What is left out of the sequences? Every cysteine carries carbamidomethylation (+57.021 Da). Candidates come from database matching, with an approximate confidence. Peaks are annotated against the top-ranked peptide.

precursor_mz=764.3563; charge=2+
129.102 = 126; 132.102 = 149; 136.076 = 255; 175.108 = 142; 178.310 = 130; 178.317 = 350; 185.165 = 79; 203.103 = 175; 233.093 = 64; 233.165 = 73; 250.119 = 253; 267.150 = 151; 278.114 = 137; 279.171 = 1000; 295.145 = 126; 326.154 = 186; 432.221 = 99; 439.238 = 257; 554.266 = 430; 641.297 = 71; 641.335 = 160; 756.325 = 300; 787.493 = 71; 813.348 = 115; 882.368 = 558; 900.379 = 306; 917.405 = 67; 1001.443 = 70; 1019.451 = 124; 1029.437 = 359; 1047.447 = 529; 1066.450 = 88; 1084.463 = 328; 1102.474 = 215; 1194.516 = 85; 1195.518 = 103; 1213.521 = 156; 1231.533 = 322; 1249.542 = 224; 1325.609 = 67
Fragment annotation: y1 +L at 132.102 | y2 +F at 279.171 | y12 at 1325.609 | b2 +TT at 203.103 | b6 at 641.335 | b11 at 1102.474 | b12 +F at 1249.542 | b11-H2O at 1084.463 | b12-H2O at 1231.533 | a2 at 175.108 | int(PPM) at 326.154 | int(PPML) at 439.238 | int(PPMLD) at 554.266 | int(PPMLDS) at 641.297
Candidates: {"TTPPMLDSDGSFFL": "strong"}
Mods: none; Monoisotopic mass: 1526.6963 Da; Neutral mass: 1526.698 Da; Peptide ends: one end was not made by the enzyme

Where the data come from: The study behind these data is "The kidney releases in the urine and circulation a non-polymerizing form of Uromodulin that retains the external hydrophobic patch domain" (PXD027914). Species of origin: Homo sapiens. Sample conditions: method: Orbitrap Fusion Lumos, trypsin digest, EThcD. The peptides come from proteins digested with trypsin. Note that fragmentation was by HCD.